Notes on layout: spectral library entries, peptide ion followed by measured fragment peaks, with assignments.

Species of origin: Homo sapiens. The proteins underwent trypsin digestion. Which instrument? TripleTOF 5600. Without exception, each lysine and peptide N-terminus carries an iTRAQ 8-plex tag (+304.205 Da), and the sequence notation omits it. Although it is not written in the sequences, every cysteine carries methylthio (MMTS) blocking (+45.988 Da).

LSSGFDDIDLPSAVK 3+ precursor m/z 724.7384
(136.079 11), (141.099 14),
(143.108 24), (145.107 22),
(147.110 8), (157.098 9),
(167.082 13), (175.121 9),
(185.095 15), (201.183 47),
(203.188 13), (219.196 31),
(221.197 9), (229.117 12) <int DI>,
(233.137 8), (238.121 15),
(256.134 13), (305.214 28) <intact tag>,
(327.211 10), (376.245 9),
(390.301 10) <a1>, (403.257 19) <y5^2+>,
(418.300 34) <b1>, (451.315 100) <y1>,
(491.274 9), (505.326 11) <b2>,
(548.360 13), (550.382 30) <y2>,
(621.411 21), (649.398 11),
(708.453 28) <y4>, (716.449 11),
(796.440 10) <b5>, (805.509 39) <y5>,
(911.453 9), (912.487 8),
(1026.531 27), (1027.499 22),
(1254.618 32) <b9>, (1256.598 9)
Certainty: 99%

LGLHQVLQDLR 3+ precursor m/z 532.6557
(101.072 6) <Q immonium>, (110.071 96) <H immonium>,
(143.105 10), (145.102 6),
(147.110 7), (155.091 8),
(156.113 5), (157.105 5),
(158.091 12) <y1-NH3>, (175.119 30) <y1>,
(182.129 8), (183.114 6),
(201.180 14), (211.130 5),
(219.188 8), (228.134 5) <int QV>,
(266.126 7) <int HQ>, (271.178 9) <y2-NH3>,
(288.203 100) <y2>, (305.210 8) <intact tag>,
(357.178 7) <int LQD>, (363.238 9) <b4^2+>,
(371.745 12), (390.303 8) <a1>,
(418.295 28) <b1>, (427.262 24) <b5^2+>,
(440.284 5), (475.316 57) <b2>,
(560.411 21) <a3>, (588.398 51) <b3>,
(644.368 15) <y5>, (697.463 5) <a4>,
(725.464 15) <b4>, (726.451 4),
(743.442 19) <y6>, (853.503 7) <b5>,
(871.521 10), (872.507 5),
(952.600 5) <b6>, (1595.943 9) <parent>
Certainty: 99%

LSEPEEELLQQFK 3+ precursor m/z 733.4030
(141.099 6), (143.104 19),
(145.108 21), (147.111 9),
(159.101 6), (161.114 6),
(169.135 10), (187.086 5),
(199.107 6), (201.184 100),
(203.183 15), (205.191 7),
(215.122 5), (219.195 67),
(221.196 6), (223.205 8),
(236.105 5), (257.121 5),
(280.096 13), (305.217 11),
(310.215 6), (323.224 47),
(396.157 6), (397.161 58),
(412.170 11), (418.291 18) <b1>,
(451.320 56), (490.291 11),
(505.323 7) <b2>, (521.290 6),
(589.357 15), (598.388 20),
(634.364 30) <b3>, (658.386 7),
(709.422 7), (738.359 18),
(851.434 26), (852.454 10),
(1047.569 10), (1118.540 13) <b7>
Certainty: 90%